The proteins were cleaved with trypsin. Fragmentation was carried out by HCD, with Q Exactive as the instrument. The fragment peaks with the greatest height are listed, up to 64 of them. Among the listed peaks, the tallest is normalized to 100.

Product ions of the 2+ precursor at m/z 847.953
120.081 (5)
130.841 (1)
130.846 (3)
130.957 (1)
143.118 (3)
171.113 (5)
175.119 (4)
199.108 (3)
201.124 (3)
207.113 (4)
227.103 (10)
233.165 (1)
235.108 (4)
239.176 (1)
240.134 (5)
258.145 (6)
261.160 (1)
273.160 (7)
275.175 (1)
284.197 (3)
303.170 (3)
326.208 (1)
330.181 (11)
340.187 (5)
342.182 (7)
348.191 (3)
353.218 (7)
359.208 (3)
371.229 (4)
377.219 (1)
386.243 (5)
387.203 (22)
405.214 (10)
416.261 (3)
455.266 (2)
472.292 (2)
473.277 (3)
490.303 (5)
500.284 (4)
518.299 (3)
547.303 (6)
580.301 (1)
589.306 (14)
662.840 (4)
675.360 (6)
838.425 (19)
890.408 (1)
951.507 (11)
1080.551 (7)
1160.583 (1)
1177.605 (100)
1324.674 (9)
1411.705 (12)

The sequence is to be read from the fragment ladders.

A neutral mass of 1693.891 Da follows from the precursor at m/z 847.953 with charge 2+.

Stepping through the y ions from the C-terminus, beginning from water plus a proton (19.018):
y1 175.119: +156.101 = R
y3 416.261: +241.142 = perhaps L/I + Q (order unknown)
y4 547.303: +131.042 = M
y5 675.360: +128.057 = Q
y6 838.425: +163.065 = Y
y7 951.507: +113.082 = L/I
y8 1080.551: +129.044 = E
y9 1177.605: +97.054 = P
y10 1324.674: +147.069 = F
y11 1411.705: +87.031 = S
The last y ion falls 283.19 short of MH+, which corresponds to an unresolved gap

b series, reading in from the N-terminus, initial value a proton (1.007):
b2 171.113: +170.106 = perhaps A + V, or G + L/I (order unknown)
b3 284.197: +113.084 = L/I
b4 371.229: +87.032 = S
b5 518.299: +147.070 = F

Reading, N- to C-terminus: [170.106]LSFPELYQM[241.142]R (unresolved stretches are given as masses). Any L could be I.

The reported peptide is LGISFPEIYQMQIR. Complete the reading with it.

170.106: LG, 170.106 by calculation
241.142: QI, 241.143 by calculation
Its calculated mass is 1693.886 Da, and the precursor gives 1693.891.

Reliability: 99%
Interpreted peaks:
m/z 175.119: y1
m/z 416.261: y3
m/z 547.303: y4
m/z 675.360: y5
m/z 838.425: y6
m/z 951.507: y7
m/z 1080.551: y8
m/z 1177.605: y9
m/z 589.306: y9++
m/z 1324.674: y10
m/z 662.840: y10++
m/z 1411.705: y11
m/z 171.113: b2
m/z 284.197: b3
m/z 371.229: b4
m/z 518.299: b5
m/z 1160.583: y9-NH3
m/z 580.301: y9-H2O++
m/z 353.218: b4-H2O
m/z 500.284: b5-H2O
m/z 143.118: a2
m/z 490.303: a5
m/z 199.108: internal PE-CO
m/z 201.124: internal IS
m/z 207.113: internal SF-CO
m/z 227.103: internal PE
m/z 235.108: internal SF
m/z 240.134: internal GIS-H2O
m/z 258.145: internal GIS
m/z 330.181: internal ISF-H2O
m/z 340.187: internal PEI
m/z 348.191: internal ISF
m/z 405.214: internal IYQ
m/z 120.081: immonium F